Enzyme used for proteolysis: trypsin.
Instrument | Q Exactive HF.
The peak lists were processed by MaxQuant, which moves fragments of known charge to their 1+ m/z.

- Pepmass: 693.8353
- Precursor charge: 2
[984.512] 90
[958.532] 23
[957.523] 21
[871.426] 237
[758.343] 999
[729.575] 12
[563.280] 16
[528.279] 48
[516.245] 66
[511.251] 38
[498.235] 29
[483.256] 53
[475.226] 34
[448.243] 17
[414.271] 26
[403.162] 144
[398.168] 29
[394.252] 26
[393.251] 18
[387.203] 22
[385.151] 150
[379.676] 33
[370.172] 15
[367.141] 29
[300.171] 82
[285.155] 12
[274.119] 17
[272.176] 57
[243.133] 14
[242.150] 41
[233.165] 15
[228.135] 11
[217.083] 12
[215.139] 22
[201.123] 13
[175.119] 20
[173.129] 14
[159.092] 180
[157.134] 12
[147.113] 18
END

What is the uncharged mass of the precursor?
1385.656 Da, calculated as (m/z − 1.00728) × 2.

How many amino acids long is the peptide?
12 amino acid residues.

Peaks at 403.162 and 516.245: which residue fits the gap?
Taking the difference yields 113.083, in agreement with leucine or isoleucine (L/I), residue mass 113.084.

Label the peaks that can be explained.
175.119 -> y1 +R | 475.226 -> y4 +EGN | 758.343 -> y7 +PGE | 379.676 -> y7++ | 871.426 -> y8 +L | 984.512 -> y9 +L | 217.083 -> b2 +ES | 403.162 -> b3 +W | 516.245 -> b4 +L | 385.151 -> b3-H2O | 498.235 -> b4-H2O | 272.176 -> int WL-CO | 274.119 -> int SW | 300.171 -> int WL | 387.203 -> int SWL | 159.092 -> imm(W)

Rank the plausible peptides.
ESWLLPGEEGNR (very high)

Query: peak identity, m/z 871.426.
mz=871.426; ion=y8; description=the last 8 residues (LPGEEGNR), charge 1+

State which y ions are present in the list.
y1, y4, y7, y8 and y9.